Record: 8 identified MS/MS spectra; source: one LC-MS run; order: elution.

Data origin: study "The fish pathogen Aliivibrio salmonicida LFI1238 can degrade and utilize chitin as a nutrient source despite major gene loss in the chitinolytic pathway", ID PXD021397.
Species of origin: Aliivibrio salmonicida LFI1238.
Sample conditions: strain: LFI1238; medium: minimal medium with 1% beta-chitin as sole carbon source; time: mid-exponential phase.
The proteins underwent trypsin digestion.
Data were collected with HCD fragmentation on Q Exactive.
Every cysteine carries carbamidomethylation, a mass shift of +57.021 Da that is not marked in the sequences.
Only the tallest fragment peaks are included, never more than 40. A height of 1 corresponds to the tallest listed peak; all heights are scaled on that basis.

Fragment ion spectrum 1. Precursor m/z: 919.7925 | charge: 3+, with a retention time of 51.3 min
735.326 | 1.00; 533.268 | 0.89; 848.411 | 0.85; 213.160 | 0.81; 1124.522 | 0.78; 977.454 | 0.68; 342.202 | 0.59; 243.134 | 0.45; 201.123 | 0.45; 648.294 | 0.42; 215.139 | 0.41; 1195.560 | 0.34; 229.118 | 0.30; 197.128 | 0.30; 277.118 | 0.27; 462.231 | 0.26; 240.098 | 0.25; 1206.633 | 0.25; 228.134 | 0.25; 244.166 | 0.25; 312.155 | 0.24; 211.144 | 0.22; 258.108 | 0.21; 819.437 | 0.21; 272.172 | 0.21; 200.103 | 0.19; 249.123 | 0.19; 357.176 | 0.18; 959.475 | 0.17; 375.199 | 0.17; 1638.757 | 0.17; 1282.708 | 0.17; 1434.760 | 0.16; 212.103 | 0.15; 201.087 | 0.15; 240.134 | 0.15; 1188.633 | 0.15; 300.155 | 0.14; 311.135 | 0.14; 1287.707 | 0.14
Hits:
#1 VLEIEGVEHLSVEQAFELSDASAER - 0.99
Identified fragments: 200.103 (internal-QA); 201.087 (internal-AE); 201.123 (internal-LS); 213.160 (b2); 215.139 (internal-LE-CO); 229.118 (internal-VE); 240.098 (internal-EQ-H2O); 243.134 (internal-LE); 249.123 (internal-FE-CO); 258.108 (internal-EQ); 277.118 (internal-FE); 300.155 (internal-IEG); 342.202 (b3); 357.176 (internal-VEQ); 375.199 (y3); 462.231 (y4); 533.268 (y5); 648.294 (y6); 735.326 (y7); 848.411 (y8); 977.454 (y9); 1124.522 (y10); 1188.633 (b11-H2O); 1195.560 (y11); 1206.633 (b11); 1434.760 (b13); 1638.757 (y15)

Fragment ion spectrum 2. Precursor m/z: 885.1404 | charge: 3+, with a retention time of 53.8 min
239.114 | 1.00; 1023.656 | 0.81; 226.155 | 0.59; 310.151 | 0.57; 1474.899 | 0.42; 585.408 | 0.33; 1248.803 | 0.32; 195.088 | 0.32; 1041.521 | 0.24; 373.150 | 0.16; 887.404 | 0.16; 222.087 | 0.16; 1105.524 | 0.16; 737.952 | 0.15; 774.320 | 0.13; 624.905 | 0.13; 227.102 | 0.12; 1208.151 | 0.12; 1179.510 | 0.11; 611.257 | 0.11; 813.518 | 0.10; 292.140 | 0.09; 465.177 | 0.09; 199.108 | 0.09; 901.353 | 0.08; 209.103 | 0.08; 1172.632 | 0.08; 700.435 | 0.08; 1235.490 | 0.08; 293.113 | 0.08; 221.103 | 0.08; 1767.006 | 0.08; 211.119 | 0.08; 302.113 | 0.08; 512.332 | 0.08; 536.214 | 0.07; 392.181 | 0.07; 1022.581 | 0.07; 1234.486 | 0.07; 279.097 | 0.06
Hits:
#1 THAWDYIYEPEPKPLLDALLIR - 0.99
Identified fragments: 199.108 (internal-EP-CO); 209.103 (internal-HA); 211.119 (a2); 221.103 (b2-H2O); 226.155 (internal-PK); 227.102 (internal-EP); 239.114 (b2); 279.097 (internal-DY); 292.140 (b3-H2O); 293.113 (internal-YE); 302.113 (internal-WD); 310.151 (b3); 373.150 (internal-AWD); 392.181 (internal-DYI); 465.177 (internal-WDY); 512.332 (y9++); 536.214 (internal-AWDY); 585.408 (y5); 611.257 (b5); 624.905 (y11++); 700.435 (y6); 737.952 (y13++); 774.320 (b6); 813.518 (y7); 887.404 (b7); 1023.656 (y9); 1172.632 (y19++); 1179.510 (b9); 1208.151 (y20++); 1248.803 (y11); 1474.899 (y13); 1767.006 (y15)

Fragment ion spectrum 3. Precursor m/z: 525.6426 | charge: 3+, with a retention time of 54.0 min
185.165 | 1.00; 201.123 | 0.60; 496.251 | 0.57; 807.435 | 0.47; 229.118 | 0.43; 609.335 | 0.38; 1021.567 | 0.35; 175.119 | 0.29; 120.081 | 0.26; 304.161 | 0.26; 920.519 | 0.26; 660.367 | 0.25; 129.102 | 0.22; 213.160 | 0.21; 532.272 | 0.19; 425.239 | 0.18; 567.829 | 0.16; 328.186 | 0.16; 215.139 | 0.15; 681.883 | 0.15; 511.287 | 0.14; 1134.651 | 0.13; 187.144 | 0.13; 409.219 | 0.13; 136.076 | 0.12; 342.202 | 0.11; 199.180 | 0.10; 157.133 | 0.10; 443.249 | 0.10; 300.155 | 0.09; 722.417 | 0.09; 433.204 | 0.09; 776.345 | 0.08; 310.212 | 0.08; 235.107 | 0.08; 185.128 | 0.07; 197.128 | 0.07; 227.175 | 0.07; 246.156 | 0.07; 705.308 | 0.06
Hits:
#1 LVDILTLFKVEER - 0.99
Identified fragments: 120.081 (Imm-F); 175.119 (y1); 185.165 (a2); 187.144 (internal-LT-CO); 197.128 (internal-LT-H2O); 199.180 (internal-IL-CO); 201.123 (internal-DI-CO); 213.160 (b2); 215.139 (internal-LT); 227.175 (internal-IL); 229.118 (internal-DI); 304.161 (y2); 328.186 (b3); 342.202 (internal-DIL); 433.204 (y3); 443.249 (internal-DILT); 511.287 (y8++); 532.272 (y4); 567.829 (y9++); 660.367 (y5); 681.883 (y11++); 722.417 (y12-H2O++); 807.435 (y6); 920.519 (y7); 1021.567 (y8); 1134.651 (y9)

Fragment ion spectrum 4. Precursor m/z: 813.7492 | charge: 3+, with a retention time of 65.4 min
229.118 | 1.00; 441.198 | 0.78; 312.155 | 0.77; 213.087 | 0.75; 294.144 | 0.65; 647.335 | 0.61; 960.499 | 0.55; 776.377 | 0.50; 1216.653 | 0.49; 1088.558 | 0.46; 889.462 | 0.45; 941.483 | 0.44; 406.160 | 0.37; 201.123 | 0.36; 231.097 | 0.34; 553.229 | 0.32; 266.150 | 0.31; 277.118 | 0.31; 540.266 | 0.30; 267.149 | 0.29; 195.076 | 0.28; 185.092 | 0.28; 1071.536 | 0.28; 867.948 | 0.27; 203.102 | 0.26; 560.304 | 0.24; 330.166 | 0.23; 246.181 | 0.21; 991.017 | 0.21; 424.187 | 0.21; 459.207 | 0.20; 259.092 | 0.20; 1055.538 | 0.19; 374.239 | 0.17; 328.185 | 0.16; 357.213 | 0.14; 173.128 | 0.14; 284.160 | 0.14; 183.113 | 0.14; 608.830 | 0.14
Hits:
#1 ETVEVFFEEIKQALESGEQVK - 0.99
Identified fragments: 173.128 (internal-TV-CO); 183.113 (internal-TV-H2O); 201.123 (internal-TV); 203.102 (a2); 213.087 (b2-H2O); 229.118 (internal-VE); 231.097 (b2); 246.181 (y2); 259.092 (internal-EE); 277.118 (internal-FE); 312.155 (b3-H2O); 328.185 (internal-VEV); 330.166 (b3); 357.213 (y3-NH3); 374.239 (y3); 406.160 (internal-FEE); 424.187 (internal-FFE); 441.198 (b4-H2O); 459.207 (b4); 540.266 (b5-H2O); 553.229 (internal-FFEE); 560.304 (y5); 608.830 (y11++); 647.335 (y6); 776.377 (y7); 867.948 (y15++); 889.462 (y8); 941.483 (y16++); 960.499 (y9); 991.017 (y17++); 1055.538 (y18++); 1071.536 (y10-NH3); 1088.558 (y10); 1216.653 (y11)

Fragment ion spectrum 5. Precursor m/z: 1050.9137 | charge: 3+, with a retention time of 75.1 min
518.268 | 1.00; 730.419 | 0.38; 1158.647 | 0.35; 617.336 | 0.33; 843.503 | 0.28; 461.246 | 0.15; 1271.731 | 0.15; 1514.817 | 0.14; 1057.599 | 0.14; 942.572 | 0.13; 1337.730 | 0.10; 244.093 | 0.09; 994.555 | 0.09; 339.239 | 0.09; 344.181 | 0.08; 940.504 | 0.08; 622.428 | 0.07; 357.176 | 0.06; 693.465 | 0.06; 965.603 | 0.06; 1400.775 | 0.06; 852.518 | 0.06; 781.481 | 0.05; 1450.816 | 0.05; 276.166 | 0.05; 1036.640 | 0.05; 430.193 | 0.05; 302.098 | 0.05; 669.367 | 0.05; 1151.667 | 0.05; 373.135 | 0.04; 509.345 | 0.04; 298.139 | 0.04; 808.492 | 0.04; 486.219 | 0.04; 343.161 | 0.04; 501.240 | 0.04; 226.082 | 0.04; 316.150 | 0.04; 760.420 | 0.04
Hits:
#1 TLEPLKVALADADLSVNEITDVILVGGQTR - 0.99
Identified fragments: 226.082 (internal-NE-H2O); 244.093 (internal-NE); 276.166 (y2); 298.139 (internal-DLS-H2O); 302.098 (internal-DAD); 316.150 (internal-DLS); 339.239 (internal-PLK); 343.161 (internal-VNE); 344.181 (b3); 357.176 (internal-NEI); 373.135 (internal-ADAD); 430.193 (internal-SVNE); 461.246 (y4); 501.240 (y5-NH3); 509.345 (internal-PLKVA); 518.268 (y5); 617.336 (y6); 622.428 (internal-PLKVAL); 669.367 (b13++); 730.419 (y7); 760.420 (b15-H2O++); 781.481 (b7); 843.503 (y8); 852.518 (b8); 940.504 (b18++); 942.572 (y9); 965.603 (b9); 1036.640 (b10); 1057.599 (y10); 1151.667 (b11); 1158.647 (y11); 1271.731 (y12); 1337.730 (b13); 1400.775 (y13); 1450.816 (b14); 1514.817 (y14)

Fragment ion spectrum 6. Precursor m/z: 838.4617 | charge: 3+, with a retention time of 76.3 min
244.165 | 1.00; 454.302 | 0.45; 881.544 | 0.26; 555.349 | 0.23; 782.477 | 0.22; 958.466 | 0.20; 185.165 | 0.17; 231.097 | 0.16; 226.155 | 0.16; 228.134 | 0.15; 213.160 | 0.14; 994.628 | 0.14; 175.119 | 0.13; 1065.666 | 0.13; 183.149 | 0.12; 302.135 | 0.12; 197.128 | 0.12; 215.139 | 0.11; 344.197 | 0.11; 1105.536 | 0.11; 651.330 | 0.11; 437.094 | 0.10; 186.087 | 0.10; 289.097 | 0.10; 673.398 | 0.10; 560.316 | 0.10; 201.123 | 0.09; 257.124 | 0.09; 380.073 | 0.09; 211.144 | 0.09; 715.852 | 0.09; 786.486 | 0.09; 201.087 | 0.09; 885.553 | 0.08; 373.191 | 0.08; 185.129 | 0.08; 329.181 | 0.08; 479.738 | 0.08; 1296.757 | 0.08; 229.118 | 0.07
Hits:
#1 VLCGAEGSLAFLTEAIVNITPIPK - 0.90
Identified fragments: 183.149 (internal-PI-CO); 185.129 (internal-LA); 185.165 (a2); 197.128 (internal-LT-H2O); 201.087 (internal-AE); 201.123 (internal-SL); 211.144 (internal-PI); 213.160 (b2); 215.139 (internal-LT); 226.155 (y2-H2O); 228.134 (internal-NI); 231.097 (internal-TE); 244.165 (y2); 289.097 (internal-CGA); 302.135 (internal-TEA); 329.181 (internal-NIT); 373.191 (b3); 454.302 (y4); 555.349 (y5); 782.477 (y7); 881.544 (y8); 958.466 (b10); 994.628 (y9); 1065.666 (y10); 1105.536 (b11)

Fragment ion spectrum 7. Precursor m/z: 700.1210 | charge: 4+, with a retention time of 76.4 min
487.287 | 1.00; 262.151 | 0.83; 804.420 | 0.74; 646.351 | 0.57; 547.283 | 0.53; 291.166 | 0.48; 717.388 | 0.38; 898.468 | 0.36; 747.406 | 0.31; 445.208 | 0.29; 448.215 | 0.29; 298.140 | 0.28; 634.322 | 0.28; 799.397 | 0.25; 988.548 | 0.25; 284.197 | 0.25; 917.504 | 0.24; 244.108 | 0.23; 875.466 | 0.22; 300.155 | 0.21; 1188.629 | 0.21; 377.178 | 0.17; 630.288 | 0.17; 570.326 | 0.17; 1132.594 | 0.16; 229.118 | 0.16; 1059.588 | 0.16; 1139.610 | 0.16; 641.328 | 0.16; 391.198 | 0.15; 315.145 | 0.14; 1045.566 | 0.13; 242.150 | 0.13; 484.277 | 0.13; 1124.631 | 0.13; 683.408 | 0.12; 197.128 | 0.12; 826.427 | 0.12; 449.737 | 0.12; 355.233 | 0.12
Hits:
#1 GQPAEFPVTGVIAGWVEALQLM(+15.99)PVGSK - 0.90
Identified fragments: 242.150 (internal-IAG); 284.197 (internal-VIA); 291.166 (y3); 298.140 (internal-PAE); 300.155 (internal-VEA); 315.145 (internal-AGW); 355.233 (internal-LQL); 445.208 (internal-PAEF); 487.287 (y5); 570.326 (y6-CH4SO); 630.288 (b6); 634.322 (y6); 641.328 (internal-PAEFPV); 683.408 (y7-CH4SO); 747.406 (y7); 875.466 (y8); 988.548 (y9); 1059.588 (y10); 1124.631 (y11-CH4SO); 1188.629 (y11)

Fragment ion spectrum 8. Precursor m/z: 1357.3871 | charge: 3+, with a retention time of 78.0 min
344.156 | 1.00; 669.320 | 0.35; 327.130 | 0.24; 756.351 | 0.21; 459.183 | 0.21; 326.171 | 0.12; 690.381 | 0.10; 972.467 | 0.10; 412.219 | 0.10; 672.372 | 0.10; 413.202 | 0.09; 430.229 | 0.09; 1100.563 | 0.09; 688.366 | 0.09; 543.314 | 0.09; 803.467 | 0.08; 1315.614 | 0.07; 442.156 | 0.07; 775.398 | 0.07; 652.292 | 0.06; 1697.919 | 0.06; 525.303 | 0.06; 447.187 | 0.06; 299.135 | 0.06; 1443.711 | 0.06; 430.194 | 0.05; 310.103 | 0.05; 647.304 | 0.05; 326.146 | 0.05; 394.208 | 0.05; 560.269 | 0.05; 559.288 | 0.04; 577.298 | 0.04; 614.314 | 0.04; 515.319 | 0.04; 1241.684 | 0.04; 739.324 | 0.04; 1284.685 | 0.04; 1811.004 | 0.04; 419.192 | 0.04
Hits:
#1 TGLSAIFIGNTAENTLALLNSDILALKPEGYISPLDPNN - 0.90
Identified fragments: 326.146 (y3-H2O); 326.171 (internal-PLD); 327.130 (y3-NH3); 344.156 (y3); 412.219 (b5-H2O); 413.202 (internal-SPLD); 430.194 (internal-LNSD); 430.229 (b5); 442.156 (y4-NH3); 447.187 (internal-PEGY); 459.183 (y4); 515.319 (a6); 525.303 (b6-H2O); 543.314 (b6); 560.269 (internal-PEGYI); 647.304 (internal-PEGYIS); 652.292 (y6-NH3); 669.320 (y6); 672.372 (b7-H2O); 690.381 (b7); 739.324 (y7-NH3); 756.351 (y7); 803.467 (b8); 1315.614 (y12); 1443.711 (y13)